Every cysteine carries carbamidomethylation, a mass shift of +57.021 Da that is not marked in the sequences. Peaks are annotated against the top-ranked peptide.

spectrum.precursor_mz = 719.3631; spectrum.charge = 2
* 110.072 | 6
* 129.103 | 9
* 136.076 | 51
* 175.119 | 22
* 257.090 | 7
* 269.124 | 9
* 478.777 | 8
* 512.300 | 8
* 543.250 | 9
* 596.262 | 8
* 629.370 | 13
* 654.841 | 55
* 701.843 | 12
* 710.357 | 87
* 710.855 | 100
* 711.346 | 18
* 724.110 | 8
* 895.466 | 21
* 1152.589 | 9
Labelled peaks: y1 = 175.119, y5 = 629.370, y7 = 895.466, y9 = 1152.589, y10++ = 654.841, b4 = 543.250, b2-NH3 = 269.124, parent-H2O++ = 710.357, parent-NH3++ = 710.855, immonium H = 110.072
Suggested sequence: ERQEHELINNR
Posterior probability: 99%
Competing matches: none in contention
Modified residues: none | Intensity explained: 72% | Protein match: Cyclic nucleotide-binding domain protein (MXAN_6249, Q1CYZ5) | Protein positions: 292-302 | Precursor neutral mass: 1436.712 Da

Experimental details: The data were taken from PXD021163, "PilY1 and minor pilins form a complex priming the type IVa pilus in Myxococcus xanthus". The sample originates from Myxococcus xanthus DK 1622. Sample details: strain: DK1622 derivative. Digestion was done with trypsin. Source instrument: Q Exactive.